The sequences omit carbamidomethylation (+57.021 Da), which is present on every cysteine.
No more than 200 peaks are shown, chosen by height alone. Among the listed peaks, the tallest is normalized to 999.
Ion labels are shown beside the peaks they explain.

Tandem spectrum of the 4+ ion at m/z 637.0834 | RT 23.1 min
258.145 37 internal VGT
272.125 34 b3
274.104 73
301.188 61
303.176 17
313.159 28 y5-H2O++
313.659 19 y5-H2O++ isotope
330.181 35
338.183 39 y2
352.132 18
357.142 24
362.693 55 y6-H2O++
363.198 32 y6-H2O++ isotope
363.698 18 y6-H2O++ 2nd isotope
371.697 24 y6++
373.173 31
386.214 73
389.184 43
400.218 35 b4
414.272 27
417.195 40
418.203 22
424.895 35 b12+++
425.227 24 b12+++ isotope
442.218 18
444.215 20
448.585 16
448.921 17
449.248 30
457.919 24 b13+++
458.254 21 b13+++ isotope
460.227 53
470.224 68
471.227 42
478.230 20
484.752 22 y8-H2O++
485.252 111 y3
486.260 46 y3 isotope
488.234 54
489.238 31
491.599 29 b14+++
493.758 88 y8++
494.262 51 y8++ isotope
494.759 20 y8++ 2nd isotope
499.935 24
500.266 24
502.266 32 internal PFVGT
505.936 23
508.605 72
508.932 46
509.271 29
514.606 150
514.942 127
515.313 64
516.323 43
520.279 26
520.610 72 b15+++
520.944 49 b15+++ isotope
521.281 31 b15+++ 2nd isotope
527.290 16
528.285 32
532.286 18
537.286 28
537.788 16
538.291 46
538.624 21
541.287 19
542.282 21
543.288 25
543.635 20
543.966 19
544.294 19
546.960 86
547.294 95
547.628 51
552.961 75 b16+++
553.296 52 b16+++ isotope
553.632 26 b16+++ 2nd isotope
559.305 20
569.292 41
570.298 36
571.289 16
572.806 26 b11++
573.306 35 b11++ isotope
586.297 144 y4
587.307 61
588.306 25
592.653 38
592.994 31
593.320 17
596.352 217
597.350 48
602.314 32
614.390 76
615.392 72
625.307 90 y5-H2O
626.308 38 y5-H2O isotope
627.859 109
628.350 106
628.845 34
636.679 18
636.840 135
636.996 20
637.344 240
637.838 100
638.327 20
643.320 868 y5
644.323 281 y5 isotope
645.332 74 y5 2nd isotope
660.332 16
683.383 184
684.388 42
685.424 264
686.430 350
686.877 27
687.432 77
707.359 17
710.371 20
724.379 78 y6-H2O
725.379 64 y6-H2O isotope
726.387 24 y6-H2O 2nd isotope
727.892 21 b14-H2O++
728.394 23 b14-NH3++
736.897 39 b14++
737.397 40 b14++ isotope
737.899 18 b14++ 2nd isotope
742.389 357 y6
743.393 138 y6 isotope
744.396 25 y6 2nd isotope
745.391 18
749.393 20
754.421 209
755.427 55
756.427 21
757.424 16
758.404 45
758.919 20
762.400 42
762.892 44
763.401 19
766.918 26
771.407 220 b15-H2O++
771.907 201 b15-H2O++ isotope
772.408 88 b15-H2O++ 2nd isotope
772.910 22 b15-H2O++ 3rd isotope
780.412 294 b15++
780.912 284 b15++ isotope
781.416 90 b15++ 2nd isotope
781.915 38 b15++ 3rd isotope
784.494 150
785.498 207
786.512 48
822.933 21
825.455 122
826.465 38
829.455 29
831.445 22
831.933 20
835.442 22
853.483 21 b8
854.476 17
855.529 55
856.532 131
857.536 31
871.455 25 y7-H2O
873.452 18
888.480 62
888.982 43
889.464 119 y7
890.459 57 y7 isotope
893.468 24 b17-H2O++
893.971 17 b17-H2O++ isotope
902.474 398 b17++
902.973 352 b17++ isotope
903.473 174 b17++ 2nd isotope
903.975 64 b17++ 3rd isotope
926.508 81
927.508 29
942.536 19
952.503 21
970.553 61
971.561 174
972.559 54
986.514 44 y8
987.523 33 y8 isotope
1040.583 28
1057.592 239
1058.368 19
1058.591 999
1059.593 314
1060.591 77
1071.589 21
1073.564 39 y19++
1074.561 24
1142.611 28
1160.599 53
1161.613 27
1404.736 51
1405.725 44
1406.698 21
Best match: AAEKPVEKPGHQVTSPFVGTFYR
Estimated probability: 99%
Modifications: none
Monoisotopic mass: 2544.3125 Da
Explained intensity: 42%
Bond coverage: 14 of 22
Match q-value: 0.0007
Neutral mass: 2544.304 Da
Cleavage: one end was not made by the enzyme
Residues the ladder does not order: A1-E3, P5-K8, P9-H11, Y22-R23

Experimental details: Species sampled: Myxococcus xanthus. The study asks how the diguanylate cyclase DmxA is recruited to the cell division site in Myxococcus xanthus and how its cytokinesis-timed c-di-GMP burst yields phenotypically similar daughter cells. Proximity labelling with miniTurbo-tagged baits (DmxA, FtsK) versus an sfGFP-miniTurbo control was used in cephalexin-treated cells to find divisome partners. The proteins had been digested by trypsin. Recorded with HCD fragmentation (instrument: Orbitrap Exploris 480).